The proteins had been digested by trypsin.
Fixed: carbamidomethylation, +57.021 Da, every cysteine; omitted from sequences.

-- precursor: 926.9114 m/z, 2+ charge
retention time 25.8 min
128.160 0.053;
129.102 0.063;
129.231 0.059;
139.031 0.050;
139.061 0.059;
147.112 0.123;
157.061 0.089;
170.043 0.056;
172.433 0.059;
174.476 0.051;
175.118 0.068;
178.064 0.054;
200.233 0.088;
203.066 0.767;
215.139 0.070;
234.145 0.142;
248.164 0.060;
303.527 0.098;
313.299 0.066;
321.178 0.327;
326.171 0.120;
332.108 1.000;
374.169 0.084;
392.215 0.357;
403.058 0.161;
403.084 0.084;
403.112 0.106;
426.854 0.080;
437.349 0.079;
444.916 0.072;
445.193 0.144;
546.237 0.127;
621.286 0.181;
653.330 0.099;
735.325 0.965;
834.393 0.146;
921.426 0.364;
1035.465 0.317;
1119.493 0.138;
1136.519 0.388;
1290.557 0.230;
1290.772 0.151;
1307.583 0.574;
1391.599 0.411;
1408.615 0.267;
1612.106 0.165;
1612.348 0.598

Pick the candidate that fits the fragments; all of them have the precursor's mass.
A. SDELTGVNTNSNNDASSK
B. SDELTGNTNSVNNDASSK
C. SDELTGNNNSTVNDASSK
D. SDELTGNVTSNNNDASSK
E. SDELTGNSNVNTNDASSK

B fits best.

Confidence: 99%
Fragment assignments: 147.112 is y1, 234.145 is y2, 321.178 is y3, 392.215 is y4, 621.286 is y6, 735.325 is y7, 834.393 is y8, 921.426 is y9, 1035.465 is y10, 1136.519 is y11, 1307.583 is y13, 1408.615 is y14, 203.066 is b2, 332.108 is b3, 445.193 is b4, 546.237 is b5, 129.102 is y1-H2O, 1119.493 is y11-NH3, 1290.557 is y13-NH3, 1391.599 is y14-NH3, 215.139 is LT internal, 374.169 is TGNT internal